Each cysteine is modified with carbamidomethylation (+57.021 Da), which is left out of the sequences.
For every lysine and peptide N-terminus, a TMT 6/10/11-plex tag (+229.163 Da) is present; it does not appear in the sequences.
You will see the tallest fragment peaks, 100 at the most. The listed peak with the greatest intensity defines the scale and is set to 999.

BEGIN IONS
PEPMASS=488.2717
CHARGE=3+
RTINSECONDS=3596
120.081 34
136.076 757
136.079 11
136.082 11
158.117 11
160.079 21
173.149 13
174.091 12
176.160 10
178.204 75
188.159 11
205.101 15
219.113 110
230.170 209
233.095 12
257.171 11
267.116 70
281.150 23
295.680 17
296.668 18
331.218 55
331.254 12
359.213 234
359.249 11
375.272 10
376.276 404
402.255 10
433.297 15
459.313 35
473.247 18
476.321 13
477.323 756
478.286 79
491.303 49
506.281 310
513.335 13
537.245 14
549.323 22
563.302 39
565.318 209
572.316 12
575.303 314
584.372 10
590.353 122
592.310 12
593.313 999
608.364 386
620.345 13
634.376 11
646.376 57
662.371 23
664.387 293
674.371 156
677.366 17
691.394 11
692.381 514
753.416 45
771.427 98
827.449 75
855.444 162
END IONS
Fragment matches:
y1: 376.28
y2: 477.32
y3: 608.36
y4: 771.43
b1: 359.21
b2: 506.28
b3: 593.31
b4: 692.38
b5: 855.44
y1-NH3: 359.25
y2-H2O: 459.31
y3-H2O: 590.35
y3-H2O^2: 295.68
y4-H2O: 753.42
b3-H2O: 575.30
b4-H2O: 674.37
a1: 331.22
a2: 478.29
a3: 565.32
a4: 664.39
a5: 827.45
int. MT-CO: 205.10
int. MT: 233.10
imm F: 120.08
imm Y: 136.08
whole tag: 230.17
What it could be:
#1 EFSVYMTK 0.99
Molecular formula: C62[13C]8H109N11[15N]2O18S; Theoretical neutral mass: 1461.7943 Da; Error: -0.7 ppm; Matched intensity: 89%; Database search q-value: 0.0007; Protein match: Aspartate aminotransferase, mitochondrial (Got2, P05202); Measured neutral mass: 1461.793 Da

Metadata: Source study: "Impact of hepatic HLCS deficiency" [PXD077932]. The analysed material came from Mus musculus. Recorded for this sample: run type: fraction series; material: liver; genotype: Hlcs floxed; time: 24 h fasted; tmt mix: eGFP-injected control and iCre-injected Hlcs liver knockout; fraction: 9. Peptides were produced with trypsin as the protease. MS instrument: Orbitrap Fusion Lumos | fragmentation: HCD.